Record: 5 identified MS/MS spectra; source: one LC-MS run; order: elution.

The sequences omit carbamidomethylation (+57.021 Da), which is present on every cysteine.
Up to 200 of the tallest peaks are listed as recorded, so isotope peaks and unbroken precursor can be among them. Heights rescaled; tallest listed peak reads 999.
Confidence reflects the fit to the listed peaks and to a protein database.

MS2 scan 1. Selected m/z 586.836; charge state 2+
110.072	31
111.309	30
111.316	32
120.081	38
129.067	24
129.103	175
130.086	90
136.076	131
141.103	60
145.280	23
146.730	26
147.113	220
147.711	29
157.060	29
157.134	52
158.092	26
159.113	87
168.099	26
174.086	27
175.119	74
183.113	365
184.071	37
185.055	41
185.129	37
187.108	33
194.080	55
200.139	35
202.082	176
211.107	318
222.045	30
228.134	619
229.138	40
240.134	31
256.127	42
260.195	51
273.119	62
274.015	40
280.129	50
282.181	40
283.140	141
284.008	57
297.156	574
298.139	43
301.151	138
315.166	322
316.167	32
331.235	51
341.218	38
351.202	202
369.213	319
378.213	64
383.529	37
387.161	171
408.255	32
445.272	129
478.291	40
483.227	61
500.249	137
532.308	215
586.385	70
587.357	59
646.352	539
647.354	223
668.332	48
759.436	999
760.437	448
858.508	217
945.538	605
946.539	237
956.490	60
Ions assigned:
m/z 147.113: y(1) +K
m/z 260.195: y(2) +I
m/z 331.235: y(3) +A
m/z 445.272: y(4) +N
m/z 532.308: y(5) +S
m/z 646.352: y(6) +N
m/z 759.436: y(7) +L
m/z 858.508: y(8) +V
m/z 945.538: y(9) +S
m/z 228.134: b(2) +LN
m/z 315.166: b(3) +S
m/z 129.103: y(1)-H2O
m/z 130.086: y(1)-NH3
m/z 211.107: b(2)-NH3
m/z 297.156: b(3)-H2O
m/z 298.139: b(3)-NH3
m/z 200.139: a(2)
m/z 157.134: int AI-CO
m/z 159.113: int SV-CO
m/z 174.086: int NS-CO
m/z 184.071: int NS-H2O
m/z 185.129: int AI
m/z 187.108: int SV
m/z 202.082: int NS
m/z 273.119: int SNA
m/z 283.140: int NSV-H2O
m/z 301.151: int NSV
m/z 387.161: int NSNA
m/z 229.138: b(2) 13C
m/z 316.167: b(3) 13C
m/z 647.354: y(6) 13C
m/z 760.437: y(7) 13C
m/z 946.539: y(9) 13C
Suggested sequence: LNSVLNSNAIK [almost certain]
Molecular formula: C50H89N15O17
Matched intensity: 74%
Bond coverage: 9 of 10
Protein match: Dickkopf-related protein 1 (DKK1, O94907)
Precursor neutral mass: 1171.657 Da

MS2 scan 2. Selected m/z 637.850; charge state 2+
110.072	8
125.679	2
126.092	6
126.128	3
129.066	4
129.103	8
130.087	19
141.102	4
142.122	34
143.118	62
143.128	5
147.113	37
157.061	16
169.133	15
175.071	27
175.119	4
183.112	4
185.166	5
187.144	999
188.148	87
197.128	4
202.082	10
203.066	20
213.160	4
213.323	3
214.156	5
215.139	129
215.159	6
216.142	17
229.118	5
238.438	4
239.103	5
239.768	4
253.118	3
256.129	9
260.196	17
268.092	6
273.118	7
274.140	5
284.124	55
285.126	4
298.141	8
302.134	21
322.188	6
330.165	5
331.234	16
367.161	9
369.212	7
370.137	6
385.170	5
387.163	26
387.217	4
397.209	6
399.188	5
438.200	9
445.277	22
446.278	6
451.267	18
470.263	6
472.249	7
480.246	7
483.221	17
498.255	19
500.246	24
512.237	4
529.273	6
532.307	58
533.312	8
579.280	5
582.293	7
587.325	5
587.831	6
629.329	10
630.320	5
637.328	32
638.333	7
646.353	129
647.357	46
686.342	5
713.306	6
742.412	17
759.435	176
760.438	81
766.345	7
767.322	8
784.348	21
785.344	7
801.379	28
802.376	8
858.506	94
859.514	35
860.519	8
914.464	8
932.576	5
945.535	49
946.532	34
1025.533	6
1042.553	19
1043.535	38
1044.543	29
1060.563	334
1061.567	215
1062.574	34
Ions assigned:
m/z 147.113: y(1) +K
m/z 260.196: y(2) +I
m/z 331.234: y(3) +A
m/z 445.277: y(4) +N
m/z 532.307: y(5) +S
m/z 646.353: y(6) +N
m/z 759.435: y(7) +L
m/z 858.506: y(8) +V
m/z 945.535: y(9) +S
m/z 1060.563: y(10) +N[Deamidated]
m/z 587.325: y(11) 2+ +L
m/z 215.139: b(2) +TL
m/z 330.165: b(3) +N[Deamidated]
m/z 129.103: y(1)-H2O
m/z 130.087: y(1)-NH3
m/z 742.412: y(7)-NH3
m/z 1042.553: y(10)-H2O
m/z 1043.535: y(10)-NH3
m/z 197.128: b(2)-H2O
m/z 399.188: b(4)-H2O
m/z 498.255: b(5)-H2O
m/z 187.144: a(2)
m/z 175.071: int N[Deamidated]S-CO
m/z 185.166: int VL-CO
m/z 202.082: int NS
m/z 203.066: int N[Deamidated]S
m/z 213.160: int VL
m/z 229.118: int LN[Deamidated]
m/z 273.118: int SNA
m/z 284.124: int N[Deamidated]SV-H2O
m/z 302.134: int N[Deamidated]SV
m/z 387.163: int NSNA
m/z 188.148: a(2) 13C
m/z 216.142: b(2) 13C
m/z 285.126: int N[Deamidated]SV-H2O 13C
m/z 446.278: y(4) 13C
m/z 533.312: y(5) 13C
m/z 587.831: y(11) 2+ 13C
m/z 647.357: y(6) 13C
m/z 760.438: y(7) 13C
m/z 859.514: y(8) 13C
m/z 860.519: y(8) 13C2
m/z 946.532: y(9) 13C
m/z 1044.543: y(10)-NH3 13C
m/z 1061.567: y(10) 13C
m/z 1062.574: y(10) 13C2
Suggested sequence: TLN[Deamidated]SVLNSNAIK [almost certain]
Molecular formula: C54H95N15O20
Matched intensity: 85%
Bond coverage: 11 of 11
Protein match: Dickkopf-related protein 1 (DKK1, O94907)
Precursor neutral mass: 1273.685 Da

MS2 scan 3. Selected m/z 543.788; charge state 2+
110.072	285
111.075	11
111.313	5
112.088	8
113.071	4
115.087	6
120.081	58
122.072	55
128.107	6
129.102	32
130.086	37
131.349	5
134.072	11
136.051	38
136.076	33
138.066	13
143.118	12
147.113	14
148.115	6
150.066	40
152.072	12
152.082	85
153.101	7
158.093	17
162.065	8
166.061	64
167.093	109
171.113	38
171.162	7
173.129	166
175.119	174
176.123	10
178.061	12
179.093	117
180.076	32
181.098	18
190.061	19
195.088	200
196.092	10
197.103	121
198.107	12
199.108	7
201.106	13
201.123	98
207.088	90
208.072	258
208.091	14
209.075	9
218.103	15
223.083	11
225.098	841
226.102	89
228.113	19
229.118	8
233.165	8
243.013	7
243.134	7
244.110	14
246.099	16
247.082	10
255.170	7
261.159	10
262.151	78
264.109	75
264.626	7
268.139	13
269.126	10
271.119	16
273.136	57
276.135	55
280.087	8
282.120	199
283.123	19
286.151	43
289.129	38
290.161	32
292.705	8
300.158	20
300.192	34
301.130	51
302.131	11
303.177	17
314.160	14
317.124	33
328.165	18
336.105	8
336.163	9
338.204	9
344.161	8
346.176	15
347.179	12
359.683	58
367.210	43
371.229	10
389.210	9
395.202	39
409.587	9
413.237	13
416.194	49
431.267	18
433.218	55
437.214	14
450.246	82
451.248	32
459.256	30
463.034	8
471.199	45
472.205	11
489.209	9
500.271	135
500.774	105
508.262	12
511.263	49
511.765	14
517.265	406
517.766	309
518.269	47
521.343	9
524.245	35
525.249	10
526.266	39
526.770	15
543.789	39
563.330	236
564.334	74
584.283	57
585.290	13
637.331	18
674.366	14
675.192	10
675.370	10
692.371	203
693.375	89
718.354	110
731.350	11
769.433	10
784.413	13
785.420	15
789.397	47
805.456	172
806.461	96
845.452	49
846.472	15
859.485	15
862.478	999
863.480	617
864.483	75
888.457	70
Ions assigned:
m/z 175.119: y(1) +R
m/z 303.177: y(2) +Q
m/z 450.246: y(3) +F
m/z 563.330: y(4) +I
m/z 692.371: y(5) +E
m/z 805.456: y(6) +L
m/z 862.478: y(7) +G
m/z 500.271: y(8) 2+ +H
m/z 225.098: b(2) +SH
m/z 282.120: b(3) +G
m/z 395.202: b(4) +L
m/z 524.245: b(5) +E
m/z 637.331: b(6) +I
m/z 158.093: y(1)-NH3
m/z 286.151: y(2)-NH3
m/z 433.218: y(3)-NH3
m/z 674.366: y(5)-H2O
m/z 845.452: y(7)-NH3
m/z 207.088: b(2)-H2O
m/z 264.109: b(3)-H2O
m/z 197.103: a(2)
m/z 367.210: a(4)
m/z 543.789: precursor 2+
m/z 143.118: int GL-CO
m/z 167.093: int HG-CO
m/z 171.113: int GL
m/z 195.088: int HG
m/z 233.165: int IF-CO
m/z 243.134: int LE
m/z 261.159: int IF
m/z 276.135: int FQ
m/z 300.158: int GLE
m/z 413.237: int GLEI
m/z 437.214: int HGLE
m/z 110.072: imm. H
m/z 112.088: imm. R-NH3
m/z 120.081: imm. F
m/z 111.075: imm. H 13C
m/z 176.123: y(1) 13C
m/z 196.092: int HG 13C
m/z 198.107: a(2) 13C
m/z 208.091: b(2)-H2O 13C
m/z 226.102: b(2) 13C
m/z 283.123: b(3) 13C
m/z 451.248: y(3) 13C
m/z 500.774: y(8) 2+ 13C
m/z 525.249: b(5) 13C
m/z 564.334: y(4) 13C
m/z 675.370: y(5)-H2O 13C
m/z 693.375: y(5) 13C
m/z 806.461: y(6) 13C
m/z 863.480: y(7) 13C
m/z 864.483: y(7) 13C2
Suggested sequence: SHGLEIFQR [almost certain]
Molecular formula: C48H75N15O14
Matched intensity: 63%
Bond coverage: 8 of 8
Precursor neutral mass: 1085.561 Da

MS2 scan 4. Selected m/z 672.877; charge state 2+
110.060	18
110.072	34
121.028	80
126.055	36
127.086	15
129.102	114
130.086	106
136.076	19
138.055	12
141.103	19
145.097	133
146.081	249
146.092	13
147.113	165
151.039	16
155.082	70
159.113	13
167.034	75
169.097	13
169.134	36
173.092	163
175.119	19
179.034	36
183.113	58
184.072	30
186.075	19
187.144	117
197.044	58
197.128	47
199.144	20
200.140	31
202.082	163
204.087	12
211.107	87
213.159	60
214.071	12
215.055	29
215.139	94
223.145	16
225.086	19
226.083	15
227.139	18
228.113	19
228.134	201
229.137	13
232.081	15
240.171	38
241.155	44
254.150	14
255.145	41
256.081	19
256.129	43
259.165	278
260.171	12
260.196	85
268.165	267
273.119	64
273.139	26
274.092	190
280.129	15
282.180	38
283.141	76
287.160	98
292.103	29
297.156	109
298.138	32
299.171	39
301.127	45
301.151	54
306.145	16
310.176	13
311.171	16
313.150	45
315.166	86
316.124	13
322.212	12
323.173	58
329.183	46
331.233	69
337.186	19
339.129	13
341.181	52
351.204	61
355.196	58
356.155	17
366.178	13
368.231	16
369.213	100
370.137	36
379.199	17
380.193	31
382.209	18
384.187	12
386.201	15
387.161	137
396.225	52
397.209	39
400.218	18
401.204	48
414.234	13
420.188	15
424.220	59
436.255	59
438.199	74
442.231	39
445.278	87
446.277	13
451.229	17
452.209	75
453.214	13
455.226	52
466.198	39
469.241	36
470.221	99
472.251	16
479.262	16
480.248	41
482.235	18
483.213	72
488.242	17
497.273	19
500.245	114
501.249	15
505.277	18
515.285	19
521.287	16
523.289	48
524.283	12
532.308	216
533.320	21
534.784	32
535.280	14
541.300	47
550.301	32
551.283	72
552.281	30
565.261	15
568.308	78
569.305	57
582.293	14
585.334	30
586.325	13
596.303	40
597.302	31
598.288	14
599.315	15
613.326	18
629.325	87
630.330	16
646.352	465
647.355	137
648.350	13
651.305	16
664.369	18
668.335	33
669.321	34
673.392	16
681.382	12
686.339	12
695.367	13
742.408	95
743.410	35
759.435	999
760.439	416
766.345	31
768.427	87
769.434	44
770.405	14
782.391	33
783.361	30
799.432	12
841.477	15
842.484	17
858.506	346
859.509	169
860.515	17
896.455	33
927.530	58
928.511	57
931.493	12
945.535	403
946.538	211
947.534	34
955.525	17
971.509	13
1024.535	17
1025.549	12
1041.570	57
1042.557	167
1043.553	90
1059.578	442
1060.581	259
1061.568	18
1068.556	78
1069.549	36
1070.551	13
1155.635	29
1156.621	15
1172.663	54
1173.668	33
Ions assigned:
m/z 147.113: y(1) +K
m/z 260.196: y(2) +I
m/z 331.233: y(3) +A
m/z 445.278: y(4) +N
m/z 532.308: y(5) +S
m/z 646.352: y(6) +N
m/z 759.435: y(7) +L
m/z 858.506: y(8) +V
m/z 945.535: y(9) +S
m/z 1059.578: y(10) +N
m/z 1172.663: y(11) +L
m/z 173.092: b(2) +AT
m/z 400.218: b(4) +LN
m/z 129.102: y(1)-H2O
m/z 130.086: y(1)-NH3
m/z 515.285: y(5)-NH3
m/z 629.325: y(6)-NH3
m/z 315.166: y(6)-NH3 2+
m/z 742.408: y(7)-NH3
m/z 841.477: y(8)-NH3
m/z 927.530: y(9)-H2O
m/z 928.511: y(9)-NH3
m/z 1041.570: y(10)-H2O
m/z 1042.557: y(10)-NH3
m/z 521.287: y(10)-H2O 2+
m/z 1155.635: y(11)-NH3
m/z 155.082: b(2)-H2O
m/z 268.165: b(3)-H2O
m/z 382.209: b(4)-H2O
m/z 469.241: b(5)-H2O
m/z 470.221: b(5)-NH3
m/z 568.308: b(6)-H2O
m/z 145.097: a(2)
m/z 664.369: precursor-NH3 2+
m/z 184.072: int NS-H2O
m/z 187.144: int TL-CO
m/z 197.128: int TL-H2O
m/z 200.140: int LN-CO
m/z 202.082: int NS
m/z 213.159: int VL
m/z 215.139: int TL
m/z 228.134: int LN
m/z 273.119: int SNA
m/z 283.141: int NSV-H2O
m/z 299.171: int NAI
m/z 301.151: int NSV
m/z 311.171: int TLN-H2O
m/z 316.124: int NSN
m/z 329.183: int TLN
m/z 386.201: int SNAI
m/z 387.161: int NSNA
m/z 414.234: int LNSV
m/z 229.137: int LN 13C
m/z 446.277: y(4) 13C
m/z 630.330: y(6)-NH3 13C
m/z 647.355: y(6) 13C
m/z 743.410: y(7)-NH3 13C
m/z 760.439: y(7) 13C
m/z 859.509: y(8) 13C
m/z 860.515: y(8) 13C2
m/z 946.538: y(9) 13C
m/z 947.534: y(9) 13C2
m/z 1043.553: y(10)-NH3 13C
m/z 1060.581: y(10) 13C
m/z 1173.668: y(11) 13C
Suggested sequence: ATLNSVLNSNAIK [almost certain]
Molecular formula: C57H101N17O20
Matched intensity: 61%
Bond coverage: 11 of 12
Protein match: Dickkopf-related protein 1 (DKK1, O94907)
Precursor neutral mass: 1343.739 Da

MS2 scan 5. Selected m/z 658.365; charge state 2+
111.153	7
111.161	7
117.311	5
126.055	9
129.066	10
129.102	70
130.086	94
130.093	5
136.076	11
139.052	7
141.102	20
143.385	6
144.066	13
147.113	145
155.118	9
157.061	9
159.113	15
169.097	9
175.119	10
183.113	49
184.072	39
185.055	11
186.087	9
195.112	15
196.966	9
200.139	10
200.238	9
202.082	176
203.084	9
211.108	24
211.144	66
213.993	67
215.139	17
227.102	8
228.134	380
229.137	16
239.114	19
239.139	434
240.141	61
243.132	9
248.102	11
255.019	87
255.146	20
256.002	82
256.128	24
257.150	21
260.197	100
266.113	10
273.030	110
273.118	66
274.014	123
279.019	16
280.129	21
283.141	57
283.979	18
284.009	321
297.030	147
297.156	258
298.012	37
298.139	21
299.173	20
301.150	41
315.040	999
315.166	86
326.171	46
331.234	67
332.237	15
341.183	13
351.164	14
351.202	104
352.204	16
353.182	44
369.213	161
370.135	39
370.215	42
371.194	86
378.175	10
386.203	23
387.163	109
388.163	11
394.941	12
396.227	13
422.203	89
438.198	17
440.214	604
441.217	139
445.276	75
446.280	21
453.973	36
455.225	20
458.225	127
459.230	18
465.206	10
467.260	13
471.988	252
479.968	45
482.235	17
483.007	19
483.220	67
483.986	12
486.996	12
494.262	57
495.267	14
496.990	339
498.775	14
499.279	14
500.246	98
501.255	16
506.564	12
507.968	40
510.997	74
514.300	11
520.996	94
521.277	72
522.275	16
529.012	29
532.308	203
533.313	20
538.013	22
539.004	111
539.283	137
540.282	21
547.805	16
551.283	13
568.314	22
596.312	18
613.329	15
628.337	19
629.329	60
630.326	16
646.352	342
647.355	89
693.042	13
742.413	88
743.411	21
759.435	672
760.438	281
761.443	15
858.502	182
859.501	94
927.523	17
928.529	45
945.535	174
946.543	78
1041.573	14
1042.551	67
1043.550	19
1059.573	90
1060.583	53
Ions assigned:
m/z 147.113: y(1) +K
m/z 260.197: y(2) +I
m/z 331.234: y(3) +A
m/z 445.276: y(4) +N
m/z 532.308: y(5) +S
m/z 646.352: y(6) +N
m/z 759.435: y(7) +L
m/z 858.502: y(8) +V
m/z 945.535: y(9) +S
m/z 1059.573: y(10) +N
m/z 144.066: b(1) +[Acetyl]-T
m/z 257.150: b(2) +L
m/z 371.194: b(3) +N
m/z 458.225: b(4) +S
m/z 129.102: y(1)-H2O
m/z 130.086: y(1)-NH3
m/z 514.300: y(5)-H2O
m/z 628.337: y(6)-H2O
m/z 629.329: y(6)-NH3
m/z 315.166: y(6)-NH3 2+
m/z 742.413: y(7)-NH3
m/z 927.523: y(9)-H2O
m/z 1041.573: y(10)-H2O
m/z 1042.551: y(10)-NH3
m/z 239.139: b(2)-H2O
m/z 353.182: b(3)-H2O
m/z 440.214: b(4)-H2O
m/z 539.283: b(5)-H2O
m/z 184.072: int NS-H2O
m/z 186.087: int NA
m/z 200.139: int LN-CO
m/z 202.082: int NS
m/z 228.134: int LN
m/z 273.118: int SNA
m/z 283.141: int NSV-H2O
m/z 299.173: int NAI
m/z 301.150: int NSV
m/z 386.203: int SNAI
m/z 387.163: int NSNA
m/z 203.084: int NS 13C
m/z 229.137: int LN 13C
m/z 240.141: b(2)-H2O 13C
m/z 332.237: y(3) 13C
m/z 388.163: int NSNA 13C
m/z 441.217: b(4)-H2O 13C
m/z 446.280: y(4) 13C
m/z 459.230: b(4) 13C
m/z 533.313: y(5) 13C
m/z 540.282: b(5)-H2O 13C
m/z 647.355: y(6) 13C
m/z 743.411: y(7)-NH3 13C
m/z 760.438: y(7) 13C
m/z 761.443: y(7) 13C2
m/z 859.501: y(8) 13C
m/z 946.543: y(9) 13C
m/z 1043.550: y(10)-NH3 13C
m/z 1060.583: y(10) 13C
Suggested sequence: [Acetyl]-TLNSVLNSNAIK [almost certain]
Molecular formula: C56H98N16O20
Matched intensity: 54%
Bond coverage: 11 of 11
Protein match: Dickkopf-related protein 1 (DKK1, O94907)
Precursor neutral mass: 1314.715 Da

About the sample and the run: Origin (species): Homo sapiens. Dissociation method: HCD.